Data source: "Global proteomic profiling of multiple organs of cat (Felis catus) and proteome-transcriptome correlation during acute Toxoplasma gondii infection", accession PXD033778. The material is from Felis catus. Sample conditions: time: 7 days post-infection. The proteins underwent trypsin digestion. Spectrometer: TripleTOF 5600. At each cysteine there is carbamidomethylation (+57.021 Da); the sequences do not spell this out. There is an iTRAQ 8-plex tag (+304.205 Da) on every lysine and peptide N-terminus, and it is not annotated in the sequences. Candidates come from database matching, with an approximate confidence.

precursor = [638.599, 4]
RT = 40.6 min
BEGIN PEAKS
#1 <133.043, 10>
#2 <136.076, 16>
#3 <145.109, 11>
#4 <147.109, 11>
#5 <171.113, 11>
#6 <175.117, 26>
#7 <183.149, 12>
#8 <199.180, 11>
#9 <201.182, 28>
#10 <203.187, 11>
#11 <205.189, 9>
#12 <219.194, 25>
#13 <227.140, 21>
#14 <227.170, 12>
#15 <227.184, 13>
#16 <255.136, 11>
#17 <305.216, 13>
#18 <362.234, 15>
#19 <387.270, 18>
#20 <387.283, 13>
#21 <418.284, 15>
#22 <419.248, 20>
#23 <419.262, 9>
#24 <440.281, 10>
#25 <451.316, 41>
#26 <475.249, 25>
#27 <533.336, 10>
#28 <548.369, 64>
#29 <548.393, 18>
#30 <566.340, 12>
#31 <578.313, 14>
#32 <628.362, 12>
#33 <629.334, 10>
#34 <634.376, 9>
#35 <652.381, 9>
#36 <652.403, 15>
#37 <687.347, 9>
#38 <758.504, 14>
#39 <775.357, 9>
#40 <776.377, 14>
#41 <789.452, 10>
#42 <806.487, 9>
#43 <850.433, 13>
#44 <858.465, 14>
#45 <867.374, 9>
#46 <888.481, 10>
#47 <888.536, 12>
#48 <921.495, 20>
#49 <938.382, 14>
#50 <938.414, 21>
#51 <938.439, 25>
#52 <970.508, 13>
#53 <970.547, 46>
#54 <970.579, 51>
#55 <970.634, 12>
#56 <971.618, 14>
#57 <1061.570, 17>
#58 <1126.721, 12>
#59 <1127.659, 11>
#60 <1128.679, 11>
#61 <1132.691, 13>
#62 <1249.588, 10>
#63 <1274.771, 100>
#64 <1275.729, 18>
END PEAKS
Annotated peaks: 451.316: y1 +K | 548.369: y2 +P | 758.504: y4 +PI | 362.234: b1 +G | 867.374: b5 | 938.414: b6 +A | 133.043: immonium C(cam)
Likeliest peptide: GTDECAIESIAVAATPIPK
Confidence: good
Mods: only the fixed ones; Theoretical neutral mass: 2550.3825 Da; Matched intensity: 15%; Bond coverage: 6 of 18; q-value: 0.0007; Source protein: Dipeptidyl peptidase 1 (CTSC, A0ABI7Y3X7); Residues: 444-462; Organism: Felis catus; Measured neutral mass: 2550.367 Da; Order not shown by the fragments: T2-C5, I7-T15, P16-I17